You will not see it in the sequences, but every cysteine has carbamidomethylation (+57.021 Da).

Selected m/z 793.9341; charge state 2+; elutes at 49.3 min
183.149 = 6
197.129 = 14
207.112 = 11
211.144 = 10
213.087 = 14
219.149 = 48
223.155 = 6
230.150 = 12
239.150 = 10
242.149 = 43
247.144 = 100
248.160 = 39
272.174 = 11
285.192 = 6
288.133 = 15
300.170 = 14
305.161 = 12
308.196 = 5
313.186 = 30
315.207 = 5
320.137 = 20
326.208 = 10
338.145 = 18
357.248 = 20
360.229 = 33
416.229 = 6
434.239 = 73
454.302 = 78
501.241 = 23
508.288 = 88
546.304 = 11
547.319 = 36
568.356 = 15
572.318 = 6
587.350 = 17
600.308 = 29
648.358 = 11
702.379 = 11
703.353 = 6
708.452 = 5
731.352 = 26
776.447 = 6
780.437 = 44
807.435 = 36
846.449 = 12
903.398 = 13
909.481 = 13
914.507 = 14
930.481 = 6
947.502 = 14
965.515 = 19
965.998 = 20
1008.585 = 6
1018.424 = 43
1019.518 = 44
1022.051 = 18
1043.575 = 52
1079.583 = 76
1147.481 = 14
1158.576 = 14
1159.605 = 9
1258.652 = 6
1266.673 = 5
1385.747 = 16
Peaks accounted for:
  508.29 y4
  807.44 y7 +LAD
  1019.52 y9 +PD
  242.15 b3 +AVA
  313.19 b4 +A
  568.36 b6 +VR
  780.44 b8 +PD
  1079.58 b11 +LAD
  305.16 y2-17
  285.19 a4
Peptide candidates:
1. AVAAVRPDLADVSFR (90%)
Chemical formula: C70H115N21O21
Theoretical neutral mass: 1585.8576 Da
Mass error: -2.5 ppm
Bond coverage: 5 of 14
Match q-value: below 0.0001
Protein: Putative 60S ribosomal protein L28 (LMXM_11_1130, E8NHE3)
Location: 95-109
Species: Leishmania mexicana
Neutral mass: 1585.854 Da

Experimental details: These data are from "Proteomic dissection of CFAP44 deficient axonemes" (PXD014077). organism=Leishmania mexicana MHOM/GT/2001/U1103. The sample was digested using trypsin. MS2 spectra: HCD, acquired on Q Exactive.